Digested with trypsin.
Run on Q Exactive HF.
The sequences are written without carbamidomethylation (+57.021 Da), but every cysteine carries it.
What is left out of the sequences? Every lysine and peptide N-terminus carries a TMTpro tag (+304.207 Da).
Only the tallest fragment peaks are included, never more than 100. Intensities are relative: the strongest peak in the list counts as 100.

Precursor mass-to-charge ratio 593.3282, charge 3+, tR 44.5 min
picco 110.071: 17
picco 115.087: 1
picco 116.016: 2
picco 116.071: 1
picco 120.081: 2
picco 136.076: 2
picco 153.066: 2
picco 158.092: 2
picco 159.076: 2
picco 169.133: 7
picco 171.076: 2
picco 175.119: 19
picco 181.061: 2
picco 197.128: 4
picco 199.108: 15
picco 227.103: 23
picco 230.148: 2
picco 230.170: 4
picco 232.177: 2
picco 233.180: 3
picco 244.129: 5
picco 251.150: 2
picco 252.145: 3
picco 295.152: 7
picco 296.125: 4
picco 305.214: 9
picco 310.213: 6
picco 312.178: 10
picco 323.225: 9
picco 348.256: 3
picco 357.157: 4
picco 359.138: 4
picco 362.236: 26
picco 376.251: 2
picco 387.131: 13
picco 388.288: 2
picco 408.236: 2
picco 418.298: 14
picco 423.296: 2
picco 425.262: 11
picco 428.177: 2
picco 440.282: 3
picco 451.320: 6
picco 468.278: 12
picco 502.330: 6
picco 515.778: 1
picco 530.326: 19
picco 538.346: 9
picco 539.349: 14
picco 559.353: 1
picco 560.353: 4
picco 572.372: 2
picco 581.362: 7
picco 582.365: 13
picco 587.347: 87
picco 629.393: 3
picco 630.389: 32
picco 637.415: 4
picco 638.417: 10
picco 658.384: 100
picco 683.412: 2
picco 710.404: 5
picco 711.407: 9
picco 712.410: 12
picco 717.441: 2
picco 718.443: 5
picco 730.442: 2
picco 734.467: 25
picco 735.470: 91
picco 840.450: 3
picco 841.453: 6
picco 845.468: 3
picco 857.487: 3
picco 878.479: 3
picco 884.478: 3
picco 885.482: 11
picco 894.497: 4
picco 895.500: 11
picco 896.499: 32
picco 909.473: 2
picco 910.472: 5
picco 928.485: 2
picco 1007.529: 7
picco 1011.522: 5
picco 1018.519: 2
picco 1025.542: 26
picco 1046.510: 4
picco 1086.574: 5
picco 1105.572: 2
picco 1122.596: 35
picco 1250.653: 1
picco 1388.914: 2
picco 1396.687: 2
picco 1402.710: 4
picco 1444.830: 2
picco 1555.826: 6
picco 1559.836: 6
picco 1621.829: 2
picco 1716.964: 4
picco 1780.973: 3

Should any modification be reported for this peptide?
No reportable modification.

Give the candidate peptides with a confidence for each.
GPAGAPECPVLIHR [0.99]

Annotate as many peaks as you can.
110.07 -> imm(H), 158.09 -> y1-NH3, 175.12 -> y1, 295.15 -> y2-NH3, 305.21 -> cleaved tag, 310.21 -> internal PVL, 312.18 -> y2, 357.16 -> internal CPV, 362.24 -> b1, 387.13 -> internal PEC, 408.24 -> y3-NH3, 423.30 -> internal PVLI, 425.26 -> y3, 502.33 -> a3, 530.33 -> b3, 538.35 -> y4, 559.35 -> a4, 560.35 -> internal PVLIH, 587.35 -> b4, 630.39 -> a5, 637.42 -> y5, 658.38 -> b5, 717.44 -> y6-NH3, 734.47 -> y6, 884.48 -> b7, 894.50 -> y7

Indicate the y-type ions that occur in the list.
y1, y2, y3, y4, y5, y6 and y7.